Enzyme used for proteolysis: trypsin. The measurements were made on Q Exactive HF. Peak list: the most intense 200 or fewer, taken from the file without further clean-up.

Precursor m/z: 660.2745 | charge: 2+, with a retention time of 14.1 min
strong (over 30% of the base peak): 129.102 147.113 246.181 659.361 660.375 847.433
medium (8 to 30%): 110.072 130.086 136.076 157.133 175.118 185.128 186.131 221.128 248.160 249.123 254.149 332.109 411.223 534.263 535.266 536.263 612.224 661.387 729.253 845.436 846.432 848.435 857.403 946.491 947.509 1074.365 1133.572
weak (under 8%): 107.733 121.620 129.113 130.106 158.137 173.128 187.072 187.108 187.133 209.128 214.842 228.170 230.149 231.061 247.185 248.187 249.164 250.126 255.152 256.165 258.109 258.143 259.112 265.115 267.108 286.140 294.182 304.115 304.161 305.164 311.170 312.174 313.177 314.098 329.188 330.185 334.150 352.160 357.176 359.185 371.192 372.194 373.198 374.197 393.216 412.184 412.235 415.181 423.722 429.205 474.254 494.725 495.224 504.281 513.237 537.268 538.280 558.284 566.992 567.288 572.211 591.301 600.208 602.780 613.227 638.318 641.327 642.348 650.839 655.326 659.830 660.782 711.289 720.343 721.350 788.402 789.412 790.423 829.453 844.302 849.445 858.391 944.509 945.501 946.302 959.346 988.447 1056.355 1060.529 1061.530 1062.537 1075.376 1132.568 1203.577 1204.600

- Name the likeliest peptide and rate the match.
  DDTMHETEDVK (confidence 99%)

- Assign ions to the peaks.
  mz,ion
110.07,immonium H
129.10,y1-H2O
130.09,y1-NH3
130.11,y1-H2O iso1
147.11,y1
228.17,y2-H2O
231.06,b2
246.18,y2
247.19,y2 iso1
304.12,a3
314.10,b3-H2O
332.11,b3
352.16,y6-NH3++
429.21,y7++
494.73,y8++
495.22,y8++ iso1
572.21,a5
591.30,y5
600.21,b5
720.34,y6
721.35,y6 iso1
729.25,b6
857.40,y7
959.35,b8
988.45,y8
1056.36,b9-H2O
1074.37,b9
1075.38,b9 iso1